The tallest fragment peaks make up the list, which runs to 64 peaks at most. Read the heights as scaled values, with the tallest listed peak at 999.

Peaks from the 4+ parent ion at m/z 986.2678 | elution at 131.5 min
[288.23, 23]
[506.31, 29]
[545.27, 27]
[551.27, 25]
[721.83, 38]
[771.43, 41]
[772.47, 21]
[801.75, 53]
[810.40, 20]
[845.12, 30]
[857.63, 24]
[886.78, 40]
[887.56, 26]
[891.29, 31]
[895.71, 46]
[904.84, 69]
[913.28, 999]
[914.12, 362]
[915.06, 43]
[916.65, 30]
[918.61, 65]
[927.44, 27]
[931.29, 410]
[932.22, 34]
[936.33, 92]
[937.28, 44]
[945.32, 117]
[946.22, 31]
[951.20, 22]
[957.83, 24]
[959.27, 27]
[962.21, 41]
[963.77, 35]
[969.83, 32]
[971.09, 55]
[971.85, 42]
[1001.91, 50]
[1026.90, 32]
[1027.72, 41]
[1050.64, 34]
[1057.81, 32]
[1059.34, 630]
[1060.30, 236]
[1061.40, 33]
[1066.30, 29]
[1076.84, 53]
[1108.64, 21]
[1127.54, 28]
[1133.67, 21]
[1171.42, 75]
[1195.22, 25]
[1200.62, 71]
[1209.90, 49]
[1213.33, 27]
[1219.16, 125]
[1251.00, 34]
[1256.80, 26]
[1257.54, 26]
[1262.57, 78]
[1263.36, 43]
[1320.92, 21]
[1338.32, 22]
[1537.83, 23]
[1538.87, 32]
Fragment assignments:
913.28  y15++
1059.34  b17++
1219.16  b30+++
945.32  b15++
936.33  b15-H2O++
971.09  y16++
1027.72  y17++
771.43  y6
506.31  b2
545.27  y4
927.44  y7
857.63  b5-NH3
288.23  y2
772.47  y6 isotope
Best candidate: (tmt)-LYLVRPEQAAAC(cam)STVLDPNVLVTC(cam)N(deam)RPEQEIR
ID confidence: 50%
Lower-ranked matches: (tmt)-LYLVRPEQAAAC(cam)STVLDPN(deam)VLVTC(cam)NRPEQEIR (40%)
The fragments leave the site open.

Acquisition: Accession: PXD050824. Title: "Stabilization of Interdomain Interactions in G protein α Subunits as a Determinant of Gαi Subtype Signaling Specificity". Sample source (organism): Homo sapiens. Peptides were produced with trypsin as the protease. For these measurements the instrument was Orbitrap Fusion and fragmentation was done by CID. The fragment scans are low resolution (about ±0.5 m/z).